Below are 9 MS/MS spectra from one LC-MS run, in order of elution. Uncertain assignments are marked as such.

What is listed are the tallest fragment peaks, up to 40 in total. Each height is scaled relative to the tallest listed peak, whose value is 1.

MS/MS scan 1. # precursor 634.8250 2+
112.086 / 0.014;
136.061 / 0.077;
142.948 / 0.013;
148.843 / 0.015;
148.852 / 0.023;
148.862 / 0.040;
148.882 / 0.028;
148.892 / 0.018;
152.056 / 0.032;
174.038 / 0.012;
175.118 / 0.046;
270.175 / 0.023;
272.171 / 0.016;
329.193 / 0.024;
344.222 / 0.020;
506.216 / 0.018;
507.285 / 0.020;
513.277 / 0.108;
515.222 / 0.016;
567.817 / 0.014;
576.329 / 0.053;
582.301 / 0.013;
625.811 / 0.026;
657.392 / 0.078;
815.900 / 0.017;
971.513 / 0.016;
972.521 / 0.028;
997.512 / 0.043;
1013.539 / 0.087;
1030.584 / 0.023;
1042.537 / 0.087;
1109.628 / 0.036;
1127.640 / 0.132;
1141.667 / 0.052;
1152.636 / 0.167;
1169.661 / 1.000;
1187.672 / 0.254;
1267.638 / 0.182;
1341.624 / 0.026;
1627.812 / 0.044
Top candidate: [TMTpro]-QRS[Phospho]PSGPR - 0.90
Intensity explained: 8% | Taxon: Mus musculus | Observed mass: 1267.635 Da
Fragment assignments:
112.086 / 0.014 Imm-R-NH3;
136.061 / 0.077 n/a;
142.948 / 0.013 n/a;
148.843 / 0.015 n/a;
148.852 / 0.023 n/a;
148.862 / 0.040 n/a;
148.882 / 0.028 n/a;
148.892 / 0.018 n/a;
152.056 / 0.032 n/a;
174.038 / 0.012 n/a;
175.118 / 0.046 y1;
270.175 / 0.023 n/a;
272.171 / 0.016 y2;
329.193 / 0.024 y3;
344.222 / 0.020 n/a;
506.216 / 0.018 n/a;
507.285 / 0.020 n/a;
513.277 / 0.108 y5;
515.222 / 0.016 n/a;
567.817 / 0.014 n/a;
576.329 / 0.053 n/a;
582.301 / 0.013 y6-H3PO4;
625.811 / 0.026 precursor-H2O 2+;
657.392 / 0.078 n/a;
815.900 / 0.017 n/a;
971.513 / 0.016 n/a;
972.521 / 0.028 n/a;
997.512 / 0.043 n/a;
1013.539 / 0.087 n/a;
1030.584 / 0.023 n/a;
1042.537 / 0.087 n/a;
1109.628 / 0.036 n/a;
1127.640 / 0.132 n/a;
1141.667 / 0.052 n/a;
1152.636 / 0.167 n/a;
1169.661 / 1.000 n/a;
1187.672 / 0.254 n/a;
1267.638 / 0.182 n/a;
1341.624 / 0.026 n/a;
1627.812 / 0.044 n/a

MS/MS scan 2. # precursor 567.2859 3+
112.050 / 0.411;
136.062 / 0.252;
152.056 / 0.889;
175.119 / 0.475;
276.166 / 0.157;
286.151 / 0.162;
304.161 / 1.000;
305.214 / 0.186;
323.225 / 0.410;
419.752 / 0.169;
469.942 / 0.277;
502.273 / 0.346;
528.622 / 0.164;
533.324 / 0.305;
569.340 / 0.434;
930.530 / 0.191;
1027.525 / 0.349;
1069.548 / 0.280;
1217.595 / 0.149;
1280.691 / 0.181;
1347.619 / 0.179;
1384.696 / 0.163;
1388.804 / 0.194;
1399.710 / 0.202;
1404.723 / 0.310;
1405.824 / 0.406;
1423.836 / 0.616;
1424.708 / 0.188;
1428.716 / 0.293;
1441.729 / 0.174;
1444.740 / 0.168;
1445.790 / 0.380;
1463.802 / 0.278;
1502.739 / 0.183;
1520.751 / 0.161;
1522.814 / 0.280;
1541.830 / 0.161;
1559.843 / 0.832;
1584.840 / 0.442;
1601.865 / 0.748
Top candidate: [TMTpro]-IDGTRT[Phospho]PRDER - 0.70; [TMTpro]-IDGT[Phospho]RTPRDER - 0.20
Same sequence; the site is what is uncertain.
Taxon: Mus musculus | Observed mass: 1698.836 Da
Fragment assignments under the best match:
112.050 / 0.411 n/a;
136.062 / 0.252 n/a;
152.056 / 0.889 n/a;
175.119 / 0.475 y1;
276.166 / 0.157 n/a;
286.151 / 0.162 y2-H2O;
304.161 / 1.000 y2;
305.214 / 0.186 whole tag;
323.225 / 0.410 n/a;
419.752 / 0.169 n/a;
469.942 / 0.277 n/a;
502.273 / 0.346 n/a;
528.622 / 0.164 n/a;
533.324 / 0.305 b2;
569.340 / 0.434 n/a;
930.530 / 0.191 b6-H3PO4;
1027.525 / 0.349 n/a;
1069.548 / 0.280 y9-H3PO4;
1217.595 / 0.149 n/a;
1280.691 / 0.181 n/a;
1347.619 / 0.179 n/a;
1384.696 / 0.163 n/a;
1388.804 / 0.194 n/a;
1399.710 / 0.202 n/a;
1404.723 / 0.310 n/a;
1405.824 / 0.406 n/a;
1423.836 / 0.616 n/a;
1424.708 / 0.188 n/a;
1428.716 / 0.293 n/a;
1441.729 / 0.174 n/a;
1444.740 / 0.168 n/a;
1445.790 / 0.380 n/a;
1463.802 / 0.278 n/a;
1502.739 / 0.183 n/a;
1520.751 / 0.161 n/a;
1522.814 / 0.280 n/a;
1541.830 / 0.161 n/a;
1559.843 / 0.832 n/a;
1584.840 / 0.442 n/a;
1601.865 / 0.748 n/a

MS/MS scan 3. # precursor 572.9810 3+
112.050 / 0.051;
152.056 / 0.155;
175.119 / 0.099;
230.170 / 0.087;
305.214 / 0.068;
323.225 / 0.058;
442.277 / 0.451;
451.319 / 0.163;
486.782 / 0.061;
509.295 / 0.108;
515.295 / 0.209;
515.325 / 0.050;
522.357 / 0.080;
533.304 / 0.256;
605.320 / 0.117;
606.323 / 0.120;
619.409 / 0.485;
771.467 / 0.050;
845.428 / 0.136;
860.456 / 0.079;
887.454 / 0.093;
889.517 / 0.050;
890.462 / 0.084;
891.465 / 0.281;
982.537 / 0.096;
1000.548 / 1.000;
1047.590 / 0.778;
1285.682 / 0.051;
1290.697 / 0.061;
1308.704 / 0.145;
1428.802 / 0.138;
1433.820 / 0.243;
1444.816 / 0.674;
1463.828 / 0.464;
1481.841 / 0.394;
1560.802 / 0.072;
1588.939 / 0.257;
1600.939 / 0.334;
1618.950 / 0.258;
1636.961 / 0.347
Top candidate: [TMTpro]-ARPGSGST[Phospho]PAK[TMTpro] - 0.60; [TMTpro]-ARPGSGS[Phospho]TPAK[TMTpro] - 0.20; [TMTpro]-ARPGS[Phospho]GSTPAK[TMTpro] - 0.10
Same sequence; the site is what is uncertain.
Taxon: Mus musculus | Observed mass: 1715.921 Da
Fragment assignments under the best match:
112.050 / 0.051 n/a;
152.056 / 0.155 n/a;
175.119 / 0.099 n/a;
230.170 / 0.087 n/a;
305.214 / 0.068 whole tag;
323.225 / 0.058 n/a;
442.277 / 0.451 n/a;
451.319 / 0.163 y1;
486.782 / 0.061 n/a;
509.295 / 0.108 n/a;
515.295 / 0.209 n/a;
515.325 / 0.050 b2-NH3;
522.357 / 0.080 y2;
533.304 / 0.256 n/a;
605.320 / 0.117 n/a;
606.323 / 0.120 n/a;
619.409 / 0.485 y3;
771.467 / 0.050 n/a;
845.428 / 0.136 n/a;
860.456 / 0.079 n/a;
887.454 / 0.093 y5;
889.517 / 0.050 n/a;
890.462 / 0.084 n/a;
891.465 / 0.281 n/a;
982.537 / 0.096 n/a;
1000.548 / 1.000 b8-H3PO4;
1047.590 / 0.778 n/a;
1285.682 / 0.051 n/a;
1290.697 / 0.061 n/a;
1308.704 / 0.145 n/a;
1428.802 / 0.138 n/a;
1433.820 / 0.243 n/a;
1444.816 / 0.674 n/a;
1463.828 / 0.464 n/a;
1481.841 / 0.394 n/a;
1560.802 / 0.072 n/a;
1588.939 / 0.257 n/a;
1600.939 / 0.334 n/a;
1618.950 / 0.258 n/a;
1636.961 / 0.347 n/a

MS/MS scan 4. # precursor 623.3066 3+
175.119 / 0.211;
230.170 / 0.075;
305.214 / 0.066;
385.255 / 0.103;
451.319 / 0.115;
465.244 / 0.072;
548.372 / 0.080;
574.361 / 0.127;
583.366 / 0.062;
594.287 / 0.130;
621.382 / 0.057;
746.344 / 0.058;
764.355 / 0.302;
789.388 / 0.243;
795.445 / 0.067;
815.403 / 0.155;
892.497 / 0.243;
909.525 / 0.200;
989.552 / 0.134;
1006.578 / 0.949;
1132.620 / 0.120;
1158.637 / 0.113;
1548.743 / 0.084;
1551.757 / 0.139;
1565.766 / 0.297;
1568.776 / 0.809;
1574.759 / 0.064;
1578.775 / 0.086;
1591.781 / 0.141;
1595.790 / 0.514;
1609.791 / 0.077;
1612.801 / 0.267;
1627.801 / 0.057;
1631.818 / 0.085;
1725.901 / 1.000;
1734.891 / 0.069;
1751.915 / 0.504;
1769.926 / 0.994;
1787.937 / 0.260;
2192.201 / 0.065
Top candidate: [TMTpro]-C[Carbamidomethyl]ETS[Phospho]PPSSPRPLR - 0.90; [TMTpro]-C[Carbamidomethyl]ET[Phospho]SPPSSPRPLR - 0.10
Same sequence; the site is what is uncertain.
Intensity explained: 28% | Taxon: Mus musculus | Observed mass: 1866.898 Da
Fragment assignments under the best match:
175.119 / 0.211 y1;
230.170 / 0.075 n/a;
305.214 / 0.066 whole tag;
385.255 / 0.103 y3;
451.319 / 0.115 n/a;
465.244 / 0.072 b1;
548.372 / 0.080 n/a;
574.361 / 0.127 n/a;
583.366 / 0.062 n/a;
594.287 / 0.130 b2;
621.382 / 0.057 y5-NH3;
746.344 / 0.058 n/a;
764.355 / 0.302 b4-H3PO4;
789.388 / 0.243 n/a;
795.445 / 0.067 y7-NH3;
815.403 / 0.155 n/a;
892.497 / 0.243 y8-NH3;
909.525 / 0.200 y8;
989.552 / 0.134 y9-NH3;
1006.578 / 0.949 y9;
1132.620 / 0.120 n/a;
1158.637 / 0.113 n/a;
1548.743 / 0.084 n/a;
1551.757 / 0.139 n/a;
1565.766 / 0.297 n/a;
1568.776 / 0.809 n/a;
1574.759 / 0.064 n/a;
1578.775 / 0.086 n/a;
1591.781 / 0.141 n/a;
1595.790 / 0.514 n/a;
1609.791 / 0.077 n/a;
1612.801 / 0.267 n/a;
1627.801 / 0.057 n/a;
1631.818 / 0.085 n/a;
1725.901 / 1.000 n/a;
1734.891 / 0.069 n/a;
1751.915 / 0.504 n/a;
1769.926 / 0.994 n/a;
1787.937 / 0.260 n/a;
2192.201 / 0.065 n/a

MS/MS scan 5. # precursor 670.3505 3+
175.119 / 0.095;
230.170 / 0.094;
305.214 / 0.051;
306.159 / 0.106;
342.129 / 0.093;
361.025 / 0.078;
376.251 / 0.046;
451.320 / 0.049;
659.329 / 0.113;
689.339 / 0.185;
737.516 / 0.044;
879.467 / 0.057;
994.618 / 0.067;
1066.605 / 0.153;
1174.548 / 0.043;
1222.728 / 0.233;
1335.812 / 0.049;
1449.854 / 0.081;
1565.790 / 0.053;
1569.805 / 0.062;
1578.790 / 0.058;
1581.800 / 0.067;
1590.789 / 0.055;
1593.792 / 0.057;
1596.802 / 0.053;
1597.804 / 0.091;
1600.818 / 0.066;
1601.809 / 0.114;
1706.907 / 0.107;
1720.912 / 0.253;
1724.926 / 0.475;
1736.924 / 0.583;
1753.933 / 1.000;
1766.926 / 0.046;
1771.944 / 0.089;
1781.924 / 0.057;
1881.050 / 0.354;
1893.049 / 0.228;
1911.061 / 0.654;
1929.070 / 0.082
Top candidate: [TMTpro]-K[TMTpro]QELDLNSS[Phospho]MR - 0.60; [TMTpro]-K[TMTpro]QELDLNS[Phospho]SMR - 0.40
Same sequence; the site is what is uncertain.
Taxon: Mus musculus | Observed mass: 2008.030 Da
Fragment assignments under the best match:
175.119 / 0.095 y1;
230.170 / 0.094 n/a;
305.214 / 0.051 whole tag;
306.159 / 0.106 y2;
342.129 / 0.093 n/a;
361.025 / 0.078 n/a;
376.251 / 0.046 n/a;
451.320 / 0.049 n/a;
659.329 / 0.113 n/a;
689.339 / 0.185 y6-H3PO4;
737.516 / 0.044 b1;
879.467 / 0.057 n/a;
994.618 / 0.067 b3;
1066.605 / 0.153 n/a;
1174.548 / 0.043 y10-H3PO4;
1222.728 / 0.233 b5;
1335.812 / 0.049 b6;
1449.854 / 0.081 b7;
1565.790 / 0.053 n/a;
1569.805 / 0.062 n/a;
1578.790 / 0.058 n/a;
1581.800 / 0.067 n/a;
1590.789 / 0.055 n/a;
1593.792 / 0.057 n/a;
1596.802 / 0.053 n/a;
1597.804 / 0.091 n/a;
1600.818 / 0.066 n/a;
1601.809 / 0.114 n/a;
1706.907 / 0.107 n/a;
1720.912 / 0.253 n/a;
1724.926 / 0.475 n/a;
1736.924 / 0.583 n/a;
1753.933 / 1.000 n/a;
1766.926 / 0.046 n/a;
1771.944 / 0.089 n/a;
1781.924 / 0.057 n/a;
1881.050 / 0.354 n/a;
1893.049 / 0.228 n/a;
1911.061 / 0.654 n/a;
1929.070 / 0.082 n/a

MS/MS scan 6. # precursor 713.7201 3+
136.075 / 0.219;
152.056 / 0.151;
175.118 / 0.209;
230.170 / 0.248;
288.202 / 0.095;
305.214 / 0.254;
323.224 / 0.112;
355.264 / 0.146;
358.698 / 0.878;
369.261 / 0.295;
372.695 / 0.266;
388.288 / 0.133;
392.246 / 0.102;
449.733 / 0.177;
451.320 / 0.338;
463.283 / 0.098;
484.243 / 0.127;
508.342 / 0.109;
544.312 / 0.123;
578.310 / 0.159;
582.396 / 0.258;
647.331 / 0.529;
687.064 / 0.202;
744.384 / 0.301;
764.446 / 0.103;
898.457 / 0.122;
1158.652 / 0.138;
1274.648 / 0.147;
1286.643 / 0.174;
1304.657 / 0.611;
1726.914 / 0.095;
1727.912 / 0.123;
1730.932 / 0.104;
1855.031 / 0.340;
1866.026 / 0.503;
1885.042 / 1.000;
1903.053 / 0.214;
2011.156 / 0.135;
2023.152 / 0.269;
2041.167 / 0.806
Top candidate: [TMTpro]-K[TMTpro]PFNQSS[Phospho]SLSSLR - 0.30; [TMTpro]-K[TMTpro]PFNQS[Phospho]SSLSSLR - 0.25; [TMTpro]-K[TMTpro]PFNQSSS[Phospho]LSSLR - 0.15; [TMTpro]-K[TMTpro]PFNQSSSLSS[Phospho]LR - 0.10
Same sequence; the site is what is uncertain.
Observed mass: 2138.138 Da
Fragment assignments under the best match:
136.075 / 0.219 n/a;
152.056 / 0.151 n/a;
175.118 / 0.209 y1;
230.170 / 0.248 n/a;
288.202 / 0.095 y2;
305.214 / 0.254 whole tag;
323.224 / 0.112 n/a;
355.264 / 0.146 n/a;
358.698 / 0.878 n/a;
369.261 / 0.295 b1 2+;
372.695 / 0.266 n/a;
388.288 / 0.133 n/a;
392.246 / 0.102 n/a;
449.733 / 0.177 n/a;
451.320 / 0.338 n/a;
463.283 / 0.098 n/a;
484.243 / 0.127 n/a;
508.342 / 0.109 n/a;
544.312 / 0.123 n/a;
578.310 / 0.159 n/a;
582.396 / 0.258 n/a;
647.331 / 0.529 n/a;
687.064 / 0.202 n/a;
744.384 / 0.301 n/a;
764.446 / 0.103 n/a;
898.457 / 0.122 n/a;
1158.652 / 0.138 n/a;
1274.648 / 0.147 n/a;
1286.643 / 0.174 n/a;
1304.657 / 0.611 y12-H3PO4;
1726.914 / 0.095 n/a;
1727.912 / 0.123 n/a;
1730.932 / 0.104 n/a;
1855.031 / 0.340 n/a;
1866.026 / 0.503 n/a;
1885.042 / 1.000 n/a;
1903.053 / 0.214 n/a;
2011.156 / 0.135 n/a;
2023.152 / 0.269 n/a;
2041.167 / 0.806 n/a

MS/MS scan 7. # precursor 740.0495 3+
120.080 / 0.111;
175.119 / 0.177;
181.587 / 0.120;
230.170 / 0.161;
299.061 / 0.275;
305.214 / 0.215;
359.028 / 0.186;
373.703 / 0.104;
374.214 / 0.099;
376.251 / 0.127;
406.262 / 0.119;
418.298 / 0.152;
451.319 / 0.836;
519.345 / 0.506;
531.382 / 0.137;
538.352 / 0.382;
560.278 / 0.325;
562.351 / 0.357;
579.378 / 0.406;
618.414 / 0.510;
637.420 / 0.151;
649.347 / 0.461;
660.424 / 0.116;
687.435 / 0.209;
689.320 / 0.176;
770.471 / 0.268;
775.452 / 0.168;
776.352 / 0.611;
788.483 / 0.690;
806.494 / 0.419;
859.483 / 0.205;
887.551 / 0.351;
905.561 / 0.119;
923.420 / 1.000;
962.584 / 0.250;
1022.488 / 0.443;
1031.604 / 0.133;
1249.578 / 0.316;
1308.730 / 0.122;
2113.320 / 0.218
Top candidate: [TMTpro]-TLVSTVGSM[Oxidation]VFSEGEAQR - 0.99
Intensity explained: 58% | Taxon: Mus musculus | Observed mass: 2217.127 Da
Fragment assignments:
120.080 / 0.111 Imm-F;
175.119 / 0.177 y1;
181.587 / 0.120 n/a;
230.170 / 0.161 n/a;
299.061 / 0.275 n/a;
305.214 / 0.215 whole tag;
359.028 / 0.186 n/a;
373.703 / 0.104 n/a;
374.214 / 0.099 y3;
376.251 / 0.127 n/a;
406.262 / 0.119 b1;
418.298 / 0.152 n/a;
451.319 / 0.836 n/a;
519.345 / 0.506 b2;
531.382 / 0.137 n/a;
538.352 / 0.382 n/a;
560.278 / 0.325 y5;
562.351 / 0.357 n/a;
579.378 / 0.406 n/a;
618.414 / 0.510 b3;
637.420 / 0.151 n/a;
649.347 / 0.461 n/a;
660.424 / 0.116 n/a;
687.435 / 0.209 b4-H2O;
689.320 / 0.176 y6;
770.471 / 0.268 n/a;
775.452 / 0.168 n/a;
776.352 / 0.611 y7;
788.483 / 0.690 b5-H2O;
806.494 / 0.419 b5;
859.483 / 0.205 n/a;
887.551 / 0.351 b6-H2O;
905.561 / 0.119 b6;
923.420 / 1.000 y8;
962.584 / 0.250 b7;
1022.488 / 0.443 y9;
1031.604 / 0.133 b8-H2O;
1249.578 / 0.316 y12-CH4SO;
1308.730 / 0.122 n/a;
2113.320 / 0.218 n/a

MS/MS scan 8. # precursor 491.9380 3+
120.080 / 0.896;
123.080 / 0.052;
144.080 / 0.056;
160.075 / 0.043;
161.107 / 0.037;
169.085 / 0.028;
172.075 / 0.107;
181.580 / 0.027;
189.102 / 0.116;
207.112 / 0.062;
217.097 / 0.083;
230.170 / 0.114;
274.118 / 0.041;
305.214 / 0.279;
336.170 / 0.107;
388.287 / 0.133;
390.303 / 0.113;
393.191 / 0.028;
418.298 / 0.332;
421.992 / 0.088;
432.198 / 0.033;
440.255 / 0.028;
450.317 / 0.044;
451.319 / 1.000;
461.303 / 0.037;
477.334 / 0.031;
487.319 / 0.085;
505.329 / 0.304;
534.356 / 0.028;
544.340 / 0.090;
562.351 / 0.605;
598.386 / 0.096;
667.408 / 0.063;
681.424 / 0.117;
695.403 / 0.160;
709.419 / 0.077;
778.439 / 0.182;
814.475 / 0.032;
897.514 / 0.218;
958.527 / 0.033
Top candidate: [TMTpro]-LSGFS[Phospho]FK[TMTpro] - 0.99
Intensity explained: 73% | Taxon: Mus musculus | Observed mass: 1472.792 Da
Fragment assignments:
120.080 / 0.896 Imm-F;
123.080 / 0.052 n/a;
144.080 / 0.056 n/a;
160.075 / 0.043 n/a;
161.107 / 0.037 n/a;
169.085 / 0.028 n/a;
172.075 / 0.107 n/a;
181.580 / 0.027 n/a;
189.102 / 0.116 n/a;
207.112 / 0.062 n/a;
217.097 / 0.083 n/a;
230.170 / 0.114 n/a;
274.118 / 0.041 n/a;
305.214 / 0.279 whole tag;
336.170 / 0.107 n/a;
388.287 / 0.133 n/a;
390.303 / 0.113 a1;
393.191 / 0.028 n/a;
418.298 / 0.332 b1;
421.992 / 0.088 n/a;
432.198 / 0.033 n/a;
440.255 / 0.028 n/a;
450.317 / 0.044 n/a;
451.319 / 1.000 y1;
461.303 / 0.037 n/a;
477.334 / 0.031 a2;
487.319 / 0.085 b2-H2O;
505.329 / 0.304 b2;
534.356 / 0.028 a3;
544.340 / 0.090 b3-H2O;
562.351 / 0.605 b3;
598.386 / 0.096 y2;
667.408 / 0.063 y3-H3PO4;
681.424 / 0.117 a4;
695.403 / 0.160 n/a;
709.419 / 0.077 b4;
778.439 / 0.182 b5-H3PO4;
814.475 / 0.032 y4-H3PO4;
897.514 / 0.218 n/a;
958.527 / 0.033 y6-H3PO4

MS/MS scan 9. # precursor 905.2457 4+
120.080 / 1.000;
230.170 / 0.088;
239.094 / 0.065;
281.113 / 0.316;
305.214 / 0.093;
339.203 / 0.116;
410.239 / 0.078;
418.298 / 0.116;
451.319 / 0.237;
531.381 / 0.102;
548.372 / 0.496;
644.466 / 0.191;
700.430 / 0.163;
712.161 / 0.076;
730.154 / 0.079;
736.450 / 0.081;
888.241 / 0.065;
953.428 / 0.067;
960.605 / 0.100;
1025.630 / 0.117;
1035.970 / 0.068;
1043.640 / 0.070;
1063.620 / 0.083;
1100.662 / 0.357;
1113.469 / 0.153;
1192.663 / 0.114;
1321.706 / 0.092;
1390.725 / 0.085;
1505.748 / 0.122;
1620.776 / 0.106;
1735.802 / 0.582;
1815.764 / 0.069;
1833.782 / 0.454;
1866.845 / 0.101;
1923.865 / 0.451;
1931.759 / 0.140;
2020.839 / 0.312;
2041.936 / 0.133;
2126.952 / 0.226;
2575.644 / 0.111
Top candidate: [TMTpro]-ILLSQTT[Phospho]GM[Oxidation]AIPLQASSLDDISLLSTPK[TMTpro] - 0.25; [TMTpro]-ILLSQTTGM[Oxidation]AIPLQASSLDDIS[Phospho]LLSTPK[TMTpro] - 0.20; [TMTpro]-ILLSQTTGM[Oxidation]AIPLQAS[Phospho]SLDDISLLSTPK[TMTpro] - 0.10; [TMTpro]-ILLSQTTGM[Oxidation]AIPLQASS[Phospho]LDDISLLSTPK[TMTpro] - 0.10
Same sequence; the site is what is uncertain.
Observed mass: 3616.954 Da
Fragment assignments under the best match:
120.080 / 1.000 n/a;
230.170 / 0.088 n/a;
239.094 / 0.065 n/a;
281.113 / 0.316 n/a;
305.214 / 0.093 whole tag;
339.203 / 0.116 internal-PLQ;
410.239 / 0.078 internal-PLQA;
418.298 / 0.116 b1;
451.319 / 0.237 y1;
531.381 / 0.102 b2;
548.372 / 0.496 y2;
644.466 / 0.191 b3;
700.430 / 0.163 n/a;
712.161 / 0.076 n/a;
730.154 / 0.079 n/a;
736.450 / 0.081 y4;
888.241 / 0.065 n/a;
953.428 / 0.067 n/a;
960.605 / 0.100 b6;
1025.630 / 0.117 n/a;
1035.970 / 0.068 n/a;
1043.640 / 0.070 b7-H3PO4;
1063.620 / 0.083 n/a;
1100.662 / 0.357 b8-H3PO4;
1113.469 / 0.153 n/a;
1192.663 / 0.114 n/a;
1321.706 / 0.092 n/a;
1390.725 / 0.085 n/a;
1505.748 / 0.122 n/a;
1620.776 / 0.106 n/a;
1735.802 / 0.582 n/a;
1815.764 / 0.069 n/a;
1833.782 / 0.454 n/a;
1866.845 / 0.101 n/a;
1923.865 / 0.451 n/a;
1931.759 / 0.140 n/a;
2020.839 / 0.312 n/a;
2041.936 / 0.133 n/a;
2126.952 / 0.226 n/a;
2575.644 / 0.111 n/a

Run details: organism=Mus musculus. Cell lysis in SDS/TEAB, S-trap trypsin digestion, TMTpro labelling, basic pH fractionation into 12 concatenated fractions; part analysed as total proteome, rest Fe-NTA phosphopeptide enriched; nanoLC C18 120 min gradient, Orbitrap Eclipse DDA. The sample: material: chondrocytes; extract: phosphopeptide enriched (Fe-NTA); fraction: 12. Digestion of the proteins employed trypsin.